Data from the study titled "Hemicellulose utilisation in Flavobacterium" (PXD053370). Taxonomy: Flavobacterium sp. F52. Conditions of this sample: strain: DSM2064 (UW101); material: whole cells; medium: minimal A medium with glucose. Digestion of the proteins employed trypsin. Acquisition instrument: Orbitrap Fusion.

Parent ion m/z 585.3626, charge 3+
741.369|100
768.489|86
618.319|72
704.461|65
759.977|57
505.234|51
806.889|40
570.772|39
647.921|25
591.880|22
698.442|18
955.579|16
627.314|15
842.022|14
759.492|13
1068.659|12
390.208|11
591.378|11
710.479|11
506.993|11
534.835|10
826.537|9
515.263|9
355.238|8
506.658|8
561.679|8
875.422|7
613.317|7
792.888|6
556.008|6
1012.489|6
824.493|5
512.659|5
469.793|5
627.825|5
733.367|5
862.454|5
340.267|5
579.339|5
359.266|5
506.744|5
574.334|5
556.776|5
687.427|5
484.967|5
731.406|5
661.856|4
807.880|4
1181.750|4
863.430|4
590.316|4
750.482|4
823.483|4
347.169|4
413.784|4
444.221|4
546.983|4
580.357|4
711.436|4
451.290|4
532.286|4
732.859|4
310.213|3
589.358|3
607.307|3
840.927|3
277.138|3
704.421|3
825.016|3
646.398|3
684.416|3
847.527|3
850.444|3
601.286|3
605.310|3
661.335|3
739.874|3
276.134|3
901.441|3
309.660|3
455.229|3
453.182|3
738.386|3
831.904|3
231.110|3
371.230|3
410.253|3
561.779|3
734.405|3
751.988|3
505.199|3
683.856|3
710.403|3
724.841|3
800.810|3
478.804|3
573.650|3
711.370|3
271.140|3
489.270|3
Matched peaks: y3 at 359.266, y6 at 698.442, y7 at 826.537, y8 at 955.579, y9 at 1068.659, y9++ at 534.835, y10 at 1181.750, y10++ at 591.378, y11++ at 647.921, y12++ at 704.461, y13++ at 768.489, y13+++ at 512.659, y14++ at 842.022, b3 at 347.169, y13-NH3++ at 759.977, int LEK at 371.230
Top candidate: AFQLLLLEKLPELVK [99%]
PTMs: none
Precursor mass error: -5.3 ppm
Intensity explained: 33%
Backbone bonds with an ion: 10 of 14
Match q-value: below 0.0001
Measured neutral mass: 1753.066 Da